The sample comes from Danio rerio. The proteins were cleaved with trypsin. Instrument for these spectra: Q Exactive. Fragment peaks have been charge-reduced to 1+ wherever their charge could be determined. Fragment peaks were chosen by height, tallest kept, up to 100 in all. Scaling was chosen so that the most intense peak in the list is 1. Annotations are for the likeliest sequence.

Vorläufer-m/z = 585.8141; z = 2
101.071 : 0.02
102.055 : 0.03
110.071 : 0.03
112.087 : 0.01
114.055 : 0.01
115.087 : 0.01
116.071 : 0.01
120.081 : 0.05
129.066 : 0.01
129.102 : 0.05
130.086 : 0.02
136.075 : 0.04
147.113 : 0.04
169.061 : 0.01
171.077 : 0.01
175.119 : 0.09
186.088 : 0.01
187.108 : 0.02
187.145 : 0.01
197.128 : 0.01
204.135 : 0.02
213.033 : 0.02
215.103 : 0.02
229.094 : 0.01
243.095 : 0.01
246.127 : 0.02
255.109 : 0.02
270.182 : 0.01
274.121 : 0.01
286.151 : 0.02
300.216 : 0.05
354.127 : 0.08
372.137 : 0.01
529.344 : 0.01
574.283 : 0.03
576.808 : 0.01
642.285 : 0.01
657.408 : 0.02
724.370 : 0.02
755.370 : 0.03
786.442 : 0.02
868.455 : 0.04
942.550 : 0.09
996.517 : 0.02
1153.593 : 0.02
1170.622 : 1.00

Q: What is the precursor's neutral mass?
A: Neutral mass = 2 × (m/z − 1.00728) = 1169.614 Da.

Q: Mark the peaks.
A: {"y1": 175.119, "y4": 529.344, "y5": 657.408, "y6": 786.442, "y7": 942.550, "b1": 114.055, "b5": 642.285, "b6": 755.370, "b7": 868.455, "b8": 996.517, "y2-17": 286.151, "precursor-18^2": 576.808, "precursor": 1170.622, "immonium Q": 101.071, "immonium E": 102.055, "immonium R-17": 112.087}

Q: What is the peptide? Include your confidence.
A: {"(+42.01)-ADREQLIQR": "99%"}

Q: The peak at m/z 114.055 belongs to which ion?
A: Assignment for m/z 114.055: b1, i.e. the first residue (A), charge 1+.

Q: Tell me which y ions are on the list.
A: y1, y4, y5, y6 and y7.